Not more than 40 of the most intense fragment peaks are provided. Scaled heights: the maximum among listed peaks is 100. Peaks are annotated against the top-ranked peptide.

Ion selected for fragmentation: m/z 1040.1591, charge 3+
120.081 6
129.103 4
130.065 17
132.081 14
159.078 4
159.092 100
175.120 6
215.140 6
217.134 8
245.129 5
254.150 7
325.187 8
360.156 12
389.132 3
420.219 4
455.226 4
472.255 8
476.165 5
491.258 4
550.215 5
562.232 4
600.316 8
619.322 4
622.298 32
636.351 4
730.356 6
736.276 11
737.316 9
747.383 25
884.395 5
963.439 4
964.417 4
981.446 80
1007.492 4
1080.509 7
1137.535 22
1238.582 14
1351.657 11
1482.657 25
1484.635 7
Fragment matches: 120.081 is imm. F, 159.078 is TG internal, 159.092 is imm. W, 175.120 is y1, 215.140 is IT internal, 217.134 is a2, 245.129 is b2, 254.150 is GVP internal, 325.187 is PLN internal, 360.156 is y7-H2O(2+), 389.132 is SDAD internal, 420.219 is y4, 455.226 is b4-NH3, 472.255 is b4, 491.258 is y5, 550.215 is PYSSD internal, 562.232 is PFDMA internal, 600.316 is PLNFQ internal, 619.322 is b5, 622.298 is y6, 730.356 is b6-NH3, 737.316 is y7, 747.383 is b6, 884.395 is y8, 963.439 is y9-H2O, 964.417 is y9-NH3, 981.446 is y9, 1007.492 is b8, 1080.509 is y10, 1137.535 is y11, 1238.582 is y12, 1351.657 is y13, 1482.657 is b13
Proposed peptide: FPLNFQPYSSDADWVITGVPFDMATSGR
Confidence: secure
Formula: C143H204N34O43S; Calculated mass: 3117.4542 Da; Observed mass: 3117.455 Da; Residues whose order the peaks leave open: F1-P2, L3-N4, P7-Y8, S9-D13, W14-V15, T25-G27

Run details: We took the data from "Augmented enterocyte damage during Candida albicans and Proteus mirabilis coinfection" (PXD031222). Organisms in this study: Candida albicans and Proteus mirabilis HI4320. Recorded for this sample: strain: HI4320; medium: KBM cell culture medium; treatment: none (unconditioned medium); time: 5 h. Proteins were cut into peptides with trypsin. Data were collected on Q Exactive HF.